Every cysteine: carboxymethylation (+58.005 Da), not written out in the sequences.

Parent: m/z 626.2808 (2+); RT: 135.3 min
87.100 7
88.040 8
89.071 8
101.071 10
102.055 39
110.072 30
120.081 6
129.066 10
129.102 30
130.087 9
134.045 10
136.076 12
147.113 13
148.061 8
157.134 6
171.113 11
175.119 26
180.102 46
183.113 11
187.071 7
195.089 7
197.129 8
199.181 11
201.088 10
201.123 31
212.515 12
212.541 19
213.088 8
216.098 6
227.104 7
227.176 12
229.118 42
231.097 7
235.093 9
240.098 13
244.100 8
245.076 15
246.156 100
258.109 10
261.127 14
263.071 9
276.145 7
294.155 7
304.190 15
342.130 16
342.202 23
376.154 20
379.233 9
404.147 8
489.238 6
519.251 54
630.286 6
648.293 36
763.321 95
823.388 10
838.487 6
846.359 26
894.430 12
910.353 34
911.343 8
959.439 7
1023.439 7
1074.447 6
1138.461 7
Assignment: LDLM(+15.99)DEGTDAR, probability 0.99
Formula: C49H82N14O22S
Share of listed intensity explained: 56%
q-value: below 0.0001
Observed mass: 1250.547 Da
Stretches of unproven order: G7-D9
Matched peaks:
y1 175.119
y2 246.156
y5 519.251
y6 648.293
y7 763.321
y8 910.353
y9 1023.439
y10 1138.461
b2 229.118
b3 342.202
b4 489.238
y6-H2O 630.286
y8-CH4SO 846.359
y9-CH4SO 959.439
a2 201.123
int(EG) 187.071
int(DE) 245.076
int(LM(+15.99)) 261.127
int(M(+15.99)D) 263.071
int(DLM(+15.99)) 376.154
Imm-D 88.040
Imm-E 102.055

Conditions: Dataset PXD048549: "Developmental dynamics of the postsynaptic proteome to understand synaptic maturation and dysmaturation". Species listed for the study: Callithrix jacchus and Mus musculus. Postsynaptic density purified by differential and sucrose gradient centrifugation; reduction, carboxymethylation, desalting, trypsin digestion; nano-LC C18 250 min gradient on Q Exactive HF-X, positive mode, top-10 data-dependent acquisition, label-free quantification. Digestion was done with trypsin. Instrument: Q Exactive HF-X, HCD.